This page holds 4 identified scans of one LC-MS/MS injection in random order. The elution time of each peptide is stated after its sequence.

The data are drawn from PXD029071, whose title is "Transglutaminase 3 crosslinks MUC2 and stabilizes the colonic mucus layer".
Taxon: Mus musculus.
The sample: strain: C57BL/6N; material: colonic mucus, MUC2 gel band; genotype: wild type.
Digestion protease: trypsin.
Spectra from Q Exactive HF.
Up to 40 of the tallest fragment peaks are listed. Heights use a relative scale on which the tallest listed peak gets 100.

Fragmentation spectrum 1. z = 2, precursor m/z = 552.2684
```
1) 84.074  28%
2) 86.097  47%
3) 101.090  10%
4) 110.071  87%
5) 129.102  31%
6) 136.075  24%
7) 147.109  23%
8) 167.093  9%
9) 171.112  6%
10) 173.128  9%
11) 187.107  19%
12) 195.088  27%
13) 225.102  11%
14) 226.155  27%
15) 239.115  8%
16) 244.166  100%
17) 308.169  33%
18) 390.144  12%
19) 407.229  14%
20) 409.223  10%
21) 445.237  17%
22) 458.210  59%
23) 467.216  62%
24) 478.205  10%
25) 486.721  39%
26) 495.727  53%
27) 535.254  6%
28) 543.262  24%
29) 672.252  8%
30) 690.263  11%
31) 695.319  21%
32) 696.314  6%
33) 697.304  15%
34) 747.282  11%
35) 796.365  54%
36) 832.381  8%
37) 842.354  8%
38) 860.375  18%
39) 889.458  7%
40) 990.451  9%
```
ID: IGHTC[+57.0215]QYPK
Assignment confidence: 0.99
Assignments:
- 244.166: y2
- 110.071: immonium H
- 467.216: y7²⁺
- 458.210: y7-H2O²⁺
- 796.365: y6
- 495.727: y8²⁺
- 86.097: immonium L/I
- 486.721: y8-H2O²⁺
- 308.169: b3
- 129.102: y1-H2O
- 226.155: y2-H2O
- 195.088: internal GH
- 136.075: immonium Y
- 543.262: precursor-H2O²⁺
- 695.319: y5
- 860.375: b7
- 697.304: b6
- 407.229: y3
- 390.144: internal TC[+57.0215]Q
- 409.223: b4
- 167.093: internal GH-CO
- 990.451: y8
- 832.381: a7
- 239.115: internal HT
- 842.354: b7-H2O
- 171.112: b2
RT (min): 13.4

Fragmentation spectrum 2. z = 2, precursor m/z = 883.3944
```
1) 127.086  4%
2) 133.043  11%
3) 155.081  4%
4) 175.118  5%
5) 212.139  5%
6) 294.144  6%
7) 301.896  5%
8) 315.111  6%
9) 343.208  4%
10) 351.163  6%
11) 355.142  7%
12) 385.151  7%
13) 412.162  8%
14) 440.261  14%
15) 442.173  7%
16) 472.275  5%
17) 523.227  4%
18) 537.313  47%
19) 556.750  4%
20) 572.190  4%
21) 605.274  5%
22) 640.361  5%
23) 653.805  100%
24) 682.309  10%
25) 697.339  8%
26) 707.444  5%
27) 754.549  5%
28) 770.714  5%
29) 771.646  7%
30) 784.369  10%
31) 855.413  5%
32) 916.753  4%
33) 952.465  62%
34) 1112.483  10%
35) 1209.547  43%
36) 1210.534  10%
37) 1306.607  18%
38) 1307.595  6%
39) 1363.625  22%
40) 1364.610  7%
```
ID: ELC[+57.0215]GPPC[+57.0215]PASC[+57.0215]PPPAR
Assignment confidence: 0.99
Assignments:
- 653.805: y12²⁺
- 952.465: y9
- 537.313: y5
- 1209.547: y11
- 1363.625: y13
- 1306.607: y12
- 440.261: y4
- 133.043: immonium C(cam)
- 784.369: y7
- 1112.483: y10
- 682.309: y13²⁺
- 697.339: y6
- 412.162: internal C[+57.0215]GPP
- 355.142: internal PPC[+57.0215]
- 385.151: b3-H2O
- 442.173: b4-H2O
- 315.111: internal C[+57.0215]GP
- 855.413: y8
- 175.118: y1
- 605.274: y11²⁺
- 343.208: y3
- 127.086: internal GP-CO
- 556.750: y10²⁺
- 155.081: internal GP
RT (min): 17.1

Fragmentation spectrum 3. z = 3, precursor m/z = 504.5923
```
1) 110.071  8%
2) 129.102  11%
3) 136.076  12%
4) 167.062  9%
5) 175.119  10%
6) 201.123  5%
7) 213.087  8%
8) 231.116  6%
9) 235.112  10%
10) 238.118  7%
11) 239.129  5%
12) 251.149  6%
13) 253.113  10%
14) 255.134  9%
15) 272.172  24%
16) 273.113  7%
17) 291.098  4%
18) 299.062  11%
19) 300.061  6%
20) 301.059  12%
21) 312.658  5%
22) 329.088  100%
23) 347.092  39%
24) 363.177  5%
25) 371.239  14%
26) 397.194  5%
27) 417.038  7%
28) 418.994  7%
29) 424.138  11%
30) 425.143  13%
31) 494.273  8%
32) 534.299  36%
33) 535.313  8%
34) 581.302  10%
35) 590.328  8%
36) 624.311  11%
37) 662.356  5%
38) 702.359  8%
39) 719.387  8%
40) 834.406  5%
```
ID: DKHLSPDGQYVPR
Assignment confidence: 0.99
Assignments:
- 534.299: y4
- 272.172: y2
- 371.239: y3
- 136.076: immonium Y
- 175.119: y1
- 581.302: b5
- 719.387: y6
- 110.071: immonium H
- 494.273: b4
- 702.359: y6-NH3
- 239.129: b4-NH3²⁺
- 397.194: b7²⁺
- 834.406: y7
- 662.356: y5
- 363.177: b3-H2O
RT (min): 15.5

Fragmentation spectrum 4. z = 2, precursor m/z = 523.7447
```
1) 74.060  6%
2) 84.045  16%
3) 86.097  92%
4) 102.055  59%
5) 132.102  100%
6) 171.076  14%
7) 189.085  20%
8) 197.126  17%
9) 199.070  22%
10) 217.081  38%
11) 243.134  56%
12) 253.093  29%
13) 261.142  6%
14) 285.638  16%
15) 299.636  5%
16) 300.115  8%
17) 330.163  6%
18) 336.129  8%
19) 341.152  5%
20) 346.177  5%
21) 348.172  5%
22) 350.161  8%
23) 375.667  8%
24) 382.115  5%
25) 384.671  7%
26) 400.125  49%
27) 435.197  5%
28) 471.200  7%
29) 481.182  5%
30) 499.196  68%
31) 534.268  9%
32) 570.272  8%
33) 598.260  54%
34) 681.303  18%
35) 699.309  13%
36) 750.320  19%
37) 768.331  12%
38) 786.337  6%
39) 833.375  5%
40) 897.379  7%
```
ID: DHM[+15.9949]VVTSEL
Assignment confidence: 0.99
Assignments:
- 132.102: y1
- 86.097: immonium L/I
- 499.196: b4
- 102.055: immonium E
- 243.134: y2-H2O
- 598.260: b5
- 400.125: b3
- 217.081: internal SE
- 253.093: b2
- 199.070: internal SE-H2O
- 189.085: internal TS
- 681.303: b6-H2O
- 84.045: immonium E-H2O
- 171.076: internal TS-H2O
- 699.309: b6
- 768.331: b7-H2O
- 570.272: a5
- 336.129: b3-CH4SO
- 350.161: b6²⁺
- 897.379: b8-H2O
- 384.671: b7-H2O²⁺
- 471.200: a4
- 330.163: y3-H2O
- 74.060: immonium T
- 786.337: b7
- 261.142: y2
- 481.182: b4-H2O
- 382.115: b3-H2O
- 435.197: b4-CH4SO
- 346.177: internal M[+15.9949]VV
- 348.172: y3
- 341.152: b6-H2O²⁺
- 299.636: b5²⁺
RT (min): 18.9